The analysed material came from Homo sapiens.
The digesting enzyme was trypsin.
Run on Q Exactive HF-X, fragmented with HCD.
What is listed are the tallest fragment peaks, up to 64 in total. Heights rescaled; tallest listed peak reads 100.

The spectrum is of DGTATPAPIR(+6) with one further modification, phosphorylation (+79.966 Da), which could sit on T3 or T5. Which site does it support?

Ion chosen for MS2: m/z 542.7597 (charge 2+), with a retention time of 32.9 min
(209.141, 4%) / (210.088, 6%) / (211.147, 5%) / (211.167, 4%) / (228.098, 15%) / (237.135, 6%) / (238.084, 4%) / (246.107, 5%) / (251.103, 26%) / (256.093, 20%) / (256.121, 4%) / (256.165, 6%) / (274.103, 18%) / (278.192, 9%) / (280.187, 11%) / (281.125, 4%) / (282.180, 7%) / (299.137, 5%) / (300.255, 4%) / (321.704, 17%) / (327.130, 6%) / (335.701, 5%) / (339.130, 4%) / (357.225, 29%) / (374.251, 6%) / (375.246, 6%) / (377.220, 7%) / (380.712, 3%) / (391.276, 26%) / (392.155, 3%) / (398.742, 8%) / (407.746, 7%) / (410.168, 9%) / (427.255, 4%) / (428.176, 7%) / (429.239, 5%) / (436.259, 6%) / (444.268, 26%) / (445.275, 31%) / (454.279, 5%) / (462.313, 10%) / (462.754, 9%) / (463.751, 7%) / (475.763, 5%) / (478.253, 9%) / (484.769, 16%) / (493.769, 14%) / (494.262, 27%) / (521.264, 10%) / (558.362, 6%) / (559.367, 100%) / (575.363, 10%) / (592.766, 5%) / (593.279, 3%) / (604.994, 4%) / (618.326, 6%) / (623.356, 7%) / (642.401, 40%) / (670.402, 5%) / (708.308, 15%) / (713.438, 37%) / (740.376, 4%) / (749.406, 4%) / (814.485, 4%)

Site: T5. Peptide: DGTAT(ph)PAPIR(+6). The assignment to T5 agrees with b_3 at 274.103 and y_6 at 740.376, while the assignment to T3 does not.

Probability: 0.99
Fragment annotation: {"559.367": "y_5", "642.401": "y_6-H3PO4", "713.438": "y_7-H3PO4", "357.225": "y_7-H3PO4(2+)", "391.276": "y_3", "256.093": "b_3-H2O", "274.103": "b_3", "321.704": "y_6-H3PO4(2+)", "493.769": "precursor-H3PO4(2+)", "280.187": "y_5(2+)", "462.313": "y_4", "282.180": "API internal", "428.176": "b_5-H3PO4", "407.746": "y_8-H3PO4(2+)", "436.259": "y_9-H3PO4(2+)", "374.251": "y_3-NH3", "327.130": "b_4-H2O", "246.107": "a_3", "740.376": "y_6", "814.485": "y_8-H3PO4"}